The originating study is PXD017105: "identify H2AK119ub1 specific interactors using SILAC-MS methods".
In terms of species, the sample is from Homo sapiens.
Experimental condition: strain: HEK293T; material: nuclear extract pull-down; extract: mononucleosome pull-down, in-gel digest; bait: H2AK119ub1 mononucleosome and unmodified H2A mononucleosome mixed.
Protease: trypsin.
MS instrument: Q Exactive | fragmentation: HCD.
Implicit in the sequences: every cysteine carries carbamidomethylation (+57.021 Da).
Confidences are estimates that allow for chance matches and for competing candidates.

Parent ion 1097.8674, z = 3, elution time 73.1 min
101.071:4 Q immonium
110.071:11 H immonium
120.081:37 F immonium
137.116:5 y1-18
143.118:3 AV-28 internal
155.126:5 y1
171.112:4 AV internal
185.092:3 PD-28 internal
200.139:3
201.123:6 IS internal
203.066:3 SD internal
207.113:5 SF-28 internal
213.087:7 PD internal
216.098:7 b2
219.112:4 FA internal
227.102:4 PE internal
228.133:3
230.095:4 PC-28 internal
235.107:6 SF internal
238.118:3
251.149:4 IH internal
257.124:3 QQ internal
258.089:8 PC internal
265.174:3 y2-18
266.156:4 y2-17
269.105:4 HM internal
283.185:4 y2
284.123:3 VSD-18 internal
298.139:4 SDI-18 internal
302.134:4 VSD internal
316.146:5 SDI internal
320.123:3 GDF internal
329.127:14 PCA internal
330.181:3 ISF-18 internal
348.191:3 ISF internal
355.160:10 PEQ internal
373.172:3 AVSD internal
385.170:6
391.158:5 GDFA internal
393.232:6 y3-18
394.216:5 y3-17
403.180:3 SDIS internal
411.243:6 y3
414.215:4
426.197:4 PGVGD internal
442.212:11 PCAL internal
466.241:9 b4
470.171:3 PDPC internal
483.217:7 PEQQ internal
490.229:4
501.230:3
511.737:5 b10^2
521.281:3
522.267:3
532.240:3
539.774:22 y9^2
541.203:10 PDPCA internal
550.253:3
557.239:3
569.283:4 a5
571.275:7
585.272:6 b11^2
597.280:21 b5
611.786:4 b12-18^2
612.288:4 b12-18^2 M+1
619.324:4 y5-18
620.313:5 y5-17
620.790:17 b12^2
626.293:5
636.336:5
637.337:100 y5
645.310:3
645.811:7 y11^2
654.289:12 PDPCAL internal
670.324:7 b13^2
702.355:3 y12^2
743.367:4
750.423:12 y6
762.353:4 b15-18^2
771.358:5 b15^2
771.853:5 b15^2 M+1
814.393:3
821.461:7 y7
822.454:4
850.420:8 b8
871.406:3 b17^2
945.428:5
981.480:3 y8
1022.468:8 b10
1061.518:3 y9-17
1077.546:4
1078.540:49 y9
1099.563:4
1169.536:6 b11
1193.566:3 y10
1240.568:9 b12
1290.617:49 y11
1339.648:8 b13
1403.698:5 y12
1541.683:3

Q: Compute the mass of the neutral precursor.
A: 3290.580 Da, the result of (m/z minus 1.00728) times 3.

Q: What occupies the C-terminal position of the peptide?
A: K (lysine).

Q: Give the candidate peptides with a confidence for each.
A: SQIHMPGVGDFAVSDISFLPDPCALPEQQK(+8.01) - secure, 99%

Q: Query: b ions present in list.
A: b2, b4, b5, b8, b10, b11, b12, b13, b15 and b17.

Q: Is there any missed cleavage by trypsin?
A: Zero.

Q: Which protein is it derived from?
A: Ribosome biogenesis protein BMS1 homolog (BMS1, Q14692), residues 295 to 324.